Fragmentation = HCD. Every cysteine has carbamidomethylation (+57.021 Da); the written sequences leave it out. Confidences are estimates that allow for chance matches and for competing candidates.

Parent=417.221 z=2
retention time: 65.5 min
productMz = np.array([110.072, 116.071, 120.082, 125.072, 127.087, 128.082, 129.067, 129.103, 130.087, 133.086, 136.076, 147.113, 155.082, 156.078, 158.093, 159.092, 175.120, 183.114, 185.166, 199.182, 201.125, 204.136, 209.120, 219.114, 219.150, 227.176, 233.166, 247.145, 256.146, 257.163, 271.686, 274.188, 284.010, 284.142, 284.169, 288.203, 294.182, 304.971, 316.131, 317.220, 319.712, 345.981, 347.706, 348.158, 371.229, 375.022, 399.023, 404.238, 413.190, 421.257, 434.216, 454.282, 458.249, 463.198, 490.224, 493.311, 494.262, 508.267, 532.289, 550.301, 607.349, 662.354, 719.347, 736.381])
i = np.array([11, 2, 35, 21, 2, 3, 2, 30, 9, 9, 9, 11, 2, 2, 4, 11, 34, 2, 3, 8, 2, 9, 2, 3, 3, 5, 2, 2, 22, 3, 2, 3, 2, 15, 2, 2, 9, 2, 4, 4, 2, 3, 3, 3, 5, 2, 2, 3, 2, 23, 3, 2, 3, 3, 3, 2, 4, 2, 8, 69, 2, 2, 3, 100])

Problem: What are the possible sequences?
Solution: PWEFVR (0.99)

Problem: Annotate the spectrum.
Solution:
- 736.381: y(5)
- 550.301: y(4)
- 120.082: imm F
- 175.120: y(1)
- 421.257: y(3)
- 256.146: a(2)
- 284.142: b(2)
- 159.092: imm W
- 532.289: y(4)-H2O
- 158.093: y(1)-NH3
- 316.131: internal WE
- 219.150: internal FV-CO
- 257.163: y(2)-NH3
- 274.188: y(2)
- 463.198: internal WEF
- 247.145: internal FV

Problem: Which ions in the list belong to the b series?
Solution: b2.